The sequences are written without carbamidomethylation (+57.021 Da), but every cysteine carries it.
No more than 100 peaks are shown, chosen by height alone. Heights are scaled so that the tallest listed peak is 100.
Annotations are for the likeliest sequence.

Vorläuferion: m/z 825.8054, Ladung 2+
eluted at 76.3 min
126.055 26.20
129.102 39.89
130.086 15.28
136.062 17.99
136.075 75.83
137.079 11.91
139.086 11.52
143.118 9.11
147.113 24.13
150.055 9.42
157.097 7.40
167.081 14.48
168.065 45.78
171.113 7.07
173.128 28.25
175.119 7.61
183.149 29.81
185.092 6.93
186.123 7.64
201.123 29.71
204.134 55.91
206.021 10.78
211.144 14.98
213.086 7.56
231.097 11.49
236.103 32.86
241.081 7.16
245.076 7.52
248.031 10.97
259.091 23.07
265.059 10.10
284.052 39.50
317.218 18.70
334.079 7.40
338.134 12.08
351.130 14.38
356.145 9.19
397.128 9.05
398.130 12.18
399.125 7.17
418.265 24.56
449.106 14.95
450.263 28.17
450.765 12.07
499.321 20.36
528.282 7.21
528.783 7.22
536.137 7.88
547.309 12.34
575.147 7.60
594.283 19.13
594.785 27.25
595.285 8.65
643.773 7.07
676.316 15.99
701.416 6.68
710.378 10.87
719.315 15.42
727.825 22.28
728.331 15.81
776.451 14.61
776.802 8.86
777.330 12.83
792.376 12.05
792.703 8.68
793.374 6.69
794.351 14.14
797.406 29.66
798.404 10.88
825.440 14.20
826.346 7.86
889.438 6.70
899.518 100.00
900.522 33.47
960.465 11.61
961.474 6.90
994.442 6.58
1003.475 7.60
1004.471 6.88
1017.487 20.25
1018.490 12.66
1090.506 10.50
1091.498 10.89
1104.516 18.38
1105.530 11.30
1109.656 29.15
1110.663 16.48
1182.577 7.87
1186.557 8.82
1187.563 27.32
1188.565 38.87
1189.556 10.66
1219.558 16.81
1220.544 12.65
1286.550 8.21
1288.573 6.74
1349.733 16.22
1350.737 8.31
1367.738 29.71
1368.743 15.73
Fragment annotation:
  129.102 y1-H2O
  130.086 y1-NH3
  136.075 immonium Y
  137.079 immonium Y isotope
  147.113 y1
  167.081 b2-H3PO4
  186.123 y2-H2O
  204.134 y2
  265.059 b2
  317.218 y3
  334.079 b3-H3PO4
  418.265 y4
  449.106 b4-H3PO4
  536.137 b5-H3PO4
  547.309 y5
  710.378 y6
  797.406 y7
  798.404 y7 isotope
  960.465 y8
  961.474 y8 isotope
  1017.487 y9
  1018.490 y9 isotope
  1104.516 y10
  1219.558 y11
  1288.573 y12-H3PO4
Leading candidate: S(ph)PS(ph)DSGYSYETIGK
Estimated probability: 0.99
Other possibilities: none
Backbone bonds with an ion: 12 of 13
Observed mass: 1649.596 Da
Order not shown by the fragments: S1-P2

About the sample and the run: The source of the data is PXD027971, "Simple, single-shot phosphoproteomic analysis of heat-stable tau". The study's record names Macaca mulatta and Rattus norvegicus. Sample conditions: material: dorsolateral prefrontal cortex; time: 25.3 years of age; age group: aged; extract: heat-stable fraction, TiO2 phosphopeptide enrichment. Enzymatic digestion was performed using trypsin. Spectra were acquired on Q Exactive.